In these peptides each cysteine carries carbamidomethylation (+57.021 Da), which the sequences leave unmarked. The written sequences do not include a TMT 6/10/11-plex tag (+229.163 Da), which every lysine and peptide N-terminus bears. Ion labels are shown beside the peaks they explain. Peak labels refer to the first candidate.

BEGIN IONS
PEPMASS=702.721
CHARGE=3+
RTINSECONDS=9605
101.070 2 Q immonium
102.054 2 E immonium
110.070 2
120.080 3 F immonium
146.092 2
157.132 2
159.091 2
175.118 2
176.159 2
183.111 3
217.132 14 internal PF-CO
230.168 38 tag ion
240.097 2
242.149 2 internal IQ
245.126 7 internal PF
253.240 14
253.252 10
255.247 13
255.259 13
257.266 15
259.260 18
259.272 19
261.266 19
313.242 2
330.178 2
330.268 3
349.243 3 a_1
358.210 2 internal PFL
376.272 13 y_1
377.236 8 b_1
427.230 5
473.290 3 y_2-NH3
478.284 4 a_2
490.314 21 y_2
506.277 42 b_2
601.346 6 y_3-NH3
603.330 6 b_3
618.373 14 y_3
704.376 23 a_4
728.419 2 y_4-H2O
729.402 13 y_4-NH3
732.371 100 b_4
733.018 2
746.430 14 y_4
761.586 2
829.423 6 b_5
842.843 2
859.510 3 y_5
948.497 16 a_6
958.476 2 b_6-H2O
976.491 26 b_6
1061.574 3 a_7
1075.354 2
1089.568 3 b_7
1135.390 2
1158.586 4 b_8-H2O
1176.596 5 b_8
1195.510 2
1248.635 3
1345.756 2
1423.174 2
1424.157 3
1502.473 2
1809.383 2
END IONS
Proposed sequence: FEPEPFLSAIQQNK, probability 99%
Matched intensity: 70% | Backbone bonds with an ion: 13 of 13 | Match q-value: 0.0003 | Protein match: 4-coumarate--CoA ligase (MGAL_10B072428, A0A8B6F330) | Measured neutral mass: 2105.141 Da | Order taken from the database: none

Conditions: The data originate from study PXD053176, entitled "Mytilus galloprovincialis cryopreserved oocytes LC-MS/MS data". Sample from Mytilus galloprovincialis. Recorded for this sample: material: oocytes; multiplexed conditions: seawater control, DMSO 1.5 M, ethylene glycol 1.5 M, each cryoprotectant with flash freezing or monitored slow freezing; fraction: 7. Proteins were proteolysed with trypsin. What were the spectra measured on? LTQ Orbitrap Elite.